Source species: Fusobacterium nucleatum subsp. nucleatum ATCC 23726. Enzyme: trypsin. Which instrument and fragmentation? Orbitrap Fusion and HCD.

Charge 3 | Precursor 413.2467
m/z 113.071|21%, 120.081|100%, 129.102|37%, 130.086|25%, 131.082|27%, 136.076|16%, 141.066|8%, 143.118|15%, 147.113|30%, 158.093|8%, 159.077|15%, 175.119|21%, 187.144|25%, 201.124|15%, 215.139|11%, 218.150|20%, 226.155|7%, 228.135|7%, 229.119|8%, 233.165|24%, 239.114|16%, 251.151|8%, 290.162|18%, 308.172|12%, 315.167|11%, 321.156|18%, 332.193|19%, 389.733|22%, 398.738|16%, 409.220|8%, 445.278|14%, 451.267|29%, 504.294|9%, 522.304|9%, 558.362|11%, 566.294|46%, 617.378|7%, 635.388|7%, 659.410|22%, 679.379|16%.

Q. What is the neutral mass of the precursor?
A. That works out to 1236.718 Da: (m/z − 1.00728) × 3.

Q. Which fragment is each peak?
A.
ion	m/z
y1 +K	147.113
y2 +A	218.150
y3 +N	332.193
y4 +L	445.278
y5 +L	558.362
y6 +T	659.410
y7++ +H	398.738
b2 +GT	159.077
y1-H2O	129.102
y1-NH3	130.086
y2-NH3	201.124
y3-NH3	315.167
y7-H2O++	389.733
b2-H2O	141.066
a2	131.082
internal GLH	308.172
internal GLHT	409.220

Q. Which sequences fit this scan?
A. GTIGLHTLLNAK - high

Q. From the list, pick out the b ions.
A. b2.